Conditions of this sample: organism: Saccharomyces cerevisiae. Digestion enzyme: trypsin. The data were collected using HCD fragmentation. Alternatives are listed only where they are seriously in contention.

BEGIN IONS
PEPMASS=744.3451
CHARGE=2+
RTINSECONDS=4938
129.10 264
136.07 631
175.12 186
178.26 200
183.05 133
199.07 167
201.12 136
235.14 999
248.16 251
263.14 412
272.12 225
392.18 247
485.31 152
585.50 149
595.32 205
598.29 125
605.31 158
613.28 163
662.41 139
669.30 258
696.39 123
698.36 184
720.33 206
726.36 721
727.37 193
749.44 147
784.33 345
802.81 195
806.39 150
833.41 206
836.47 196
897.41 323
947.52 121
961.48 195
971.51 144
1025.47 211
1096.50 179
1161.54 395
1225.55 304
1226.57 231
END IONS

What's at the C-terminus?
Arginine (R)

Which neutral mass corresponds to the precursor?
1486.676 Da. Working: subtract the proton mass 1.00728 from the m/z, then multiply by 2.

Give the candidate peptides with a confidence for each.
YVEAQLDAFEM(ox)R, probability 99%

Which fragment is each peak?
immonium Y 136.07, y1 175.12, a2 235.14, b2 263.14, b3 392.18, y5-CH4SO 605.31, y10^2 613.28, y5 669.30, y6 784.33, y7-CH4SO 833.41, y7 897.41, y8 1025.47, y9 1096.50, y10-CH4SO 1161.54, y10 1225.55

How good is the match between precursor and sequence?
Taking 744.3454 as the calculated m/z, the error equals -0.4 ppm.

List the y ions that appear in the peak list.
y1, y5, y6, y7, y8, y9 and y10.

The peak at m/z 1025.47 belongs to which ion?
m/z 1025.47, ion y8, the last 8 residues (QLDAFEMR), charge 1+.

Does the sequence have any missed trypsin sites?
Missed cleavages: none.